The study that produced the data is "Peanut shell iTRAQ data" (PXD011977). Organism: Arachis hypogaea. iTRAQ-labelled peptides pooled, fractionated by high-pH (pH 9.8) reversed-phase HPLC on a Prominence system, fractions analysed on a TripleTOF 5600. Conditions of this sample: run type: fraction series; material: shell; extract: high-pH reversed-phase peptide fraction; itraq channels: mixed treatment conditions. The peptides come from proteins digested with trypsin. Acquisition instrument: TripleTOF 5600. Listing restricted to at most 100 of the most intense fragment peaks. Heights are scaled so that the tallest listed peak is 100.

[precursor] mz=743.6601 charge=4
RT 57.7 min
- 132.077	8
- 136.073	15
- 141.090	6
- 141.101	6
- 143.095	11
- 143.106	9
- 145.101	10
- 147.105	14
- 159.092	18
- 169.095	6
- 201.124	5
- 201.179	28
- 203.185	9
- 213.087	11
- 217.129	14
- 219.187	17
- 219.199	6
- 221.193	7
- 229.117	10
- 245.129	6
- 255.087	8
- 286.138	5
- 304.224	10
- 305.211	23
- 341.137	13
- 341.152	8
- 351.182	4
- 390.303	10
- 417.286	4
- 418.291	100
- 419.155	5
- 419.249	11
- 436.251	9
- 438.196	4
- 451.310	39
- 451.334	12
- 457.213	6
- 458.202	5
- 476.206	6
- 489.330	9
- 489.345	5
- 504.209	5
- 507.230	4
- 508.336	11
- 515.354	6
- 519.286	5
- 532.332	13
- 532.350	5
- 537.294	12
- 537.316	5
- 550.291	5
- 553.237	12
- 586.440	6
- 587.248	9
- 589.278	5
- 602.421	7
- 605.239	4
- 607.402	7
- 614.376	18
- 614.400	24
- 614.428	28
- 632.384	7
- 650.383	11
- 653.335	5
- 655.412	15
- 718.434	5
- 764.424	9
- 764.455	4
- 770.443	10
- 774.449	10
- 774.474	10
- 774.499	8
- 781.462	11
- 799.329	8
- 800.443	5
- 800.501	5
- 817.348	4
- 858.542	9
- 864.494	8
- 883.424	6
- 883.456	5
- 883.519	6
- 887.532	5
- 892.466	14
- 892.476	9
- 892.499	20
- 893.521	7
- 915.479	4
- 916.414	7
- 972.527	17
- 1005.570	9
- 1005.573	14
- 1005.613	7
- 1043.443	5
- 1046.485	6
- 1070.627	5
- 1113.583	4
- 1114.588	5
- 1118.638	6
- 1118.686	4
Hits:
1. (itraq8)-IPVPFPDPAGDYTVLIGDWYK(itraq8): 0.90
Calculated monoisotopic mass: 2970.5993 Da
Backbone bonds with an ion: 9 of 20
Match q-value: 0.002
Order taken from the database: P4-F5, P6-D7, P8-I16, D18-W19
Fragment matches:
451.310  y1
614.376  y2
915.479  y4
972.527  y5
418.291  b1
515.354  b2
614.428  b3
858.542  b5
1070.627  b7
390.303  a1
286.138  int. IGD
438.196  int. PDPAG
504.209  int. PAGDY
653.335  int. PVPFPD
136.073  Y immonium
159.092  W immonium
305.211  whole tag